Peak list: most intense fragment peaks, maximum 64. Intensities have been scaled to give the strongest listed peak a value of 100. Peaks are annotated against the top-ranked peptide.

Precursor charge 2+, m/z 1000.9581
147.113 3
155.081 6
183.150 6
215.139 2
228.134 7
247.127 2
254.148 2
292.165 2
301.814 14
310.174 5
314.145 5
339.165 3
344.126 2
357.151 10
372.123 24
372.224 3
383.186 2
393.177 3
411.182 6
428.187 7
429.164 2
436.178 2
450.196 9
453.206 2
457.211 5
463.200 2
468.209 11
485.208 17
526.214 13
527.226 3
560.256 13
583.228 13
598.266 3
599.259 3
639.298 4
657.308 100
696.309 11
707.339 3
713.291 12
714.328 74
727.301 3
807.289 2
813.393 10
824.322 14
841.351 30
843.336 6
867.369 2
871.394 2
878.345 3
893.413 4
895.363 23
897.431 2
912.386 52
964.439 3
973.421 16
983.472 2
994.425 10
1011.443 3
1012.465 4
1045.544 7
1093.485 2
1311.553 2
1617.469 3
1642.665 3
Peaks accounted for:
- 247.13: y2 +DL
- 463.20: y4 +SE
- 560.26: y5 +P
- 657.31: y6 +P
- 714.33: y7 +G
- 813.39: y8 +V
- 973.42: y9 +C[+57.0215]
- 639.30: y6-H2O
- 696.31: y7-H2O
- 598.27: b5-H2O
- 713.29: b6-NH3
- 841.35: b7-NH3
- 912.39: b8-NH3
- 1011.44: b9-NH3
- 155.08: internal GP
- 228.13: internal IN
- 254.15: internal VGP
- 314.15: internal NQA
- 339.17: internal GPPS
- 357.15: internal NNQ
- 411.18: internal PPSE
- 428.19: internal NNQA
- 526.21: internal PPSED
Sequence: C[+57.0215]EVINNQAVC[+57.0215]VGPPSEDL
Estimated confidence: 90%
Modifications: carbamidomethylation on C1 and carbamidomethylation on C10
Calculated mass: 1999.8979 Da
Precursor error: +1.9 ppm
Matched intensity: 63%
Backbone bonds with an ion: 7 of 17
Protein's organism: Sordaria macrospora
Observed mass: 1999.902 Da
Termini: one end was not made by the enzyme

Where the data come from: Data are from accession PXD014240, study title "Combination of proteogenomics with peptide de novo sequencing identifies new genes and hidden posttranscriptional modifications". Source organism: Sordaria macrospora. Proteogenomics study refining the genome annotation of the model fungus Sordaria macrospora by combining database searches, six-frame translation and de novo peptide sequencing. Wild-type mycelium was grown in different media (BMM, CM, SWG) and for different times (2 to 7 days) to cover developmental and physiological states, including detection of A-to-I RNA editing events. Conditions of this sample: strain: R19027 (wild type); genotype: wild type; genome: PRJNA391581; material: mycelium; time: 7 days; medium: BMM liquid medium; method: trypsin digestion, pH 8. Protease for the digest: trypsin.